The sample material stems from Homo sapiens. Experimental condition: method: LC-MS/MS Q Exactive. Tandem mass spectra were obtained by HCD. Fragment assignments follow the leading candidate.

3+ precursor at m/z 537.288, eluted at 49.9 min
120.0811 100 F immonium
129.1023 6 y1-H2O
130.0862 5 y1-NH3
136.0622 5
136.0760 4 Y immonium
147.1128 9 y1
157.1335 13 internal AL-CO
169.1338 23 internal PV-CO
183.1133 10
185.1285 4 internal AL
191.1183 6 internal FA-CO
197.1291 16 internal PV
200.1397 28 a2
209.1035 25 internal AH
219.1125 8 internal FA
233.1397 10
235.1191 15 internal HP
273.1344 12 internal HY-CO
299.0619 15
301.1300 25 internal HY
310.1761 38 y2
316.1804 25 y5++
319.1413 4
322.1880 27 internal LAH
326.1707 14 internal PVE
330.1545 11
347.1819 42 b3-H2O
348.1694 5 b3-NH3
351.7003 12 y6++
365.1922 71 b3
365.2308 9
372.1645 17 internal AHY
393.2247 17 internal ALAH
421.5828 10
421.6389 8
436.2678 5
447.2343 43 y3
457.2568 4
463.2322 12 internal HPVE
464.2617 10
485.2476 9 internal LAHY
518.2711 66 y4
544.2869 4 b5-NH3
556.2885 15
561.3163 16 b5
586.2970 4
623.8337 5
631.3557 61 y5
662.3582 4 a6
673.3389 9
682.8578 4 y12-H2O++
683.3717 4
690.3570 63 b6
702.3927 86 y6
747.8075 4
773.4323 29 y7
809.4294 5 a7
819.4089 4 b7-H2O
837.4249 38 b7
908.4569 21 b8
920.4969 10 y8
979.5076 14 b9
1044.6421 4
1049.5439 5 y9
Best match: NLHPVEFAALAHYK
Match confidence: 99%
Mods: none
Theoretical neutral mass: 1608.8413 Da
Intensity explained: 88%
Bond coverage: 10 of 13
Protein: Protein adenylyltransferase FICD (FICD, Q9BVA6)
Species: Homo sapiens
Neutral mass: 1608.842 Da
Order not shown by the fragments: N1-H3, P4-V5